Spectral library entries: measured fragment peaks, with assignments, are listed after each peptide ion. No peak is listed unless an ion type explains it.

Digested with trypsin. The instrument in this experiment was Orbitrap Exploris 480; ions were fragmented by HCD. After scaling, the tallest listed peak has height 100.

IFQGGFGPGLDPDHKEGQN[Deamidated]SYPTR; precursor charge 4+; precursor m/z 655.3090
110.071 <13> immonium H
120.080 <100> immonium F
136.075 <14> immonium Y
155.081 <9> int(GP)
175.118 <15> y1
233.164 <41> a2
261.159 <12> b2
276.134 <9> int(FQ)
373.219 <11> y3
383.192 <18> int(PGLD)
623.313 <43> y5
637.964 <14> y17 3+
656.977 <11> y18 3+
659.310 <26> y11 2+
738.339 <18> y6
756.347 <8> y13-H2O 2+
756.846 <10> y13-H2O 2+ 13C
765.351 <46> y13 2+
822.862 <13> y14 2+
907.915 <10> y16 2+
908.412 <13> y16 2+ 13C
923.417 <14> y8
956.443 <15> y17 2+
984.951 <11> y18 2+
985.455 <15> y18 2+ 13C
1052.462 <17> y9
1180.560 <7> y10
Reliability: 99%

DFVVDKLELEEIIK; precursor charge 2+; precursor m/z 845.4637
120.081 <6> immonium F
129.101 <37> y1-H2O
130.085 <15> y1-NH3
147.112 <31> y1
235.106 <49> a2
243.135 <6> int(LE)
244.128 <6> int(DK)
260.195 <30> y2
263.101 <100> b2
314.172 <6> int(VVD)
362.169 <58> b3
372.176 <7> int(ELE)
501.220 <6> int(ELEE)
502.319 <10> y4
557.836 <10> y9 2+
631.366 <14> y5
664.883 <13> y11 2+
714.417 <10> y12 2+
744.449 <11> y6
817.442 <12> b7
873.486 <23> y7
946.477 <14> b8
986.570 <24> y8
1114.666 <14> y9
1188.613 <6> b10
1229.692 <35> y10
1317.651 <16> b11
1328.760 <24> y11
1427.834 <6> y12
1430.745 <6> b12
Reliability: 99%

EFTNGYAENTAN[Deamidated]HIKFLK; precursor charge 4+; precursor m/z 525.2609
110.070 <9> immonium H
120.080 <69> immonium F
129.102 <44> y1-H2O
130.086 <19> y1-NH3
136.075 <100> immonium Y
147.112 <34> y1
173.091 <10> int(TA)
201.087 <11> int(AE)
216.097 <12> int(TN)
235.107 <9> int(YA)
249.124 <10> a2
260.196 <12> y2
273.118 <10> int(TNG)
407.264 <9> y3
486.285 <11> y8 2+
531.218 <24> b5-H2O
535.359 <9> y4
536.806 <11> y9 2+
549.229 <8> b5
593.833 <16> y10 2+
658.349 <11> y11 2+
685.350 <9> y12-NH3 2+
693.872 <10> y12 2+
694.379 <14> y12 2+ 13C
900.535 <8> y7
971.565 <7> y8
Reliability: 95%

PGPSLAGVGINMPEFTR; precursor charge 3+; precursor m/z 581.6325
120.080 <17> immonium F
143.117 <10> int(GI-CO)
171.112 <5> int(GI)
175.118 <14> y1
227.102 <6> int(PE)
285.156 <7> int(GIN)
321.157 <4> b4-H2O
325.167 <21> y5 2+
423.234 <16> y3
434.239 <8> b5-H2O
452.248 <6> b5
505.277 <5> b6-H2O
523.285 <6> b6
552.274 <17> y4
562.298 <10> b7-H2O
632.306 <7> y5-NH3
649.328 <100> y5
679.370 <12> b8
718.387 <14> b9-H2O
736.394 <18> b9
780.367 <18> y6
849.484 <7> b10
877.387 <8> y7-NH3
894.407 <28> y7
963.523 <11> b11
1064.518 <6> y9
Reliability: 99%